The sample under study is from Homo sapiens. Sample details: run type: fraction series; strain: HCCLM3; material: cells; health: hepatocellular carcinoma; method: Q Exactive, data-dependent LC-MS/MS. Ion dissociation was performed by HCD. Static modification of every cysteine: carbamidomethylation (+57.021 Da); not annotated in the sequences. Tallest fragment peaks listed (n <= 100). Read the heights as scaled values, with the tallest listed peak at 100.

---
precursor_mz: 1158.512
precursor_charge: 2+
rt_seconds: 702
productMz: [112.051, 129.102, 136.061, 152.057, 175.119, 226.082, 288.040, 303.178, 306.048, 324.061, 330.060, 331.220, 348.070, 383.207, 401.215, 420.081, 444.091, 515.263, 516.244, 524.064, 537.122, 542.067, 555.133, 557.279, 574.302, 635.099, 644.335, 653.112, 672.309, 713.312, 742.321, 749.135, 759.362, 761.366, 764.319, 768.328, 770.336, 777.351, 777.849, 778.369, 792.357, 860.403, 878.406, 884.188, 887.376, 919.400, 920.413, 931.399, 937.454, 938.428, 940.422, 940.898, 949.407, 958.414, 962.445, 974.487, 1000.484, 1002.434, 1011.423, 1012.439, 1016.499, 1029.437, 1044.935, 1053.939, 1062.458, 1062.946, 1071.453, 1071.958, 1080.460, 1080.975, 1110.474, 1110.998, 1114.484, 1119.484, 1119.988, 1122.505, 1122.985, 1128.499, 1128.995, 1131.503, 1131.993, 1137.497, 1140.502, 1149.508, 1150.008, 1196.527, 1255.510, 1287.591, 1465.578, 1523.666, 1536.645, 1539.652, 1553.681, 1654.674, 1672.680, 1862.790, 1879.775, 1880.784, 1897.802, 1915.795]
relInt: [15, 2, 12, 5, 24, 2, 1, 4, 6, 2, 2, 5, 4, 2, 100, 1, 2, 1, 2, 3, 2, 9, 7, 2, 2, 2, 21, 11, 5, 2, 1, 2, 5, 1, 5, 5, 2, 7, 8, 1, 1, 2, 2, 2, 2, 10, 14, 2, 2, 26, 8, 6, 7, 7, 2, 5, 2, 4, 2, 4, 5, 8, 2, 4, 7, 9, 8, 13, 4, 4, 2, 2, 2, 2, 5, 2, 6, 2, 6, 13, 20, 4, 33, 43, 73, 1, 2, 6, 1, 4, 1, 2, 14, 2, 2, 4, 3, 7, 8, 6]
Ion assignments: y1 (175.119), y3 (401.215), y4 (516.244), y5 (644.335), y6 (759.362), y8 (1002.434), y9 (1131.503), y10 (1287.591), b4 (557.279), b5 (672.309), b8 (1029.437), b13 (1672.680), b15 (1915.795), b15^2 (958.414), b17^2 (1071.453), y3-H2O (383.207), y9-NH3 (1114.484), b6-H2O (768.328), b8-H2O (1011.423), b11-H2O^2 (713.312), b12-H2O (1539.652), b12-H2O^2 (770.336), b13-H2O (1654.674), b15-H2O (1897.802), b15-H2O^2 (949.407), b17-H2O^2 (1062.458), b17-NH3^2 (1062.946), prec-H2O^2 (1149.508), prec-NH3^2 (1150.008), b17^2 isotope (1071.958)
Best match: ERDRDNQDREENDKDPER (confidence 99%)
Calculated monoisotopic mass: 2315.0123 Da | Backbone bonds with an ion: 10 of 17 | Source protein: Eukaryotic translation initiation factor 3 subunit A (EIF3A, Q14152) | Order not fixed by the main ion series: E1-R4, N6-D8, E11-N12, P16-E17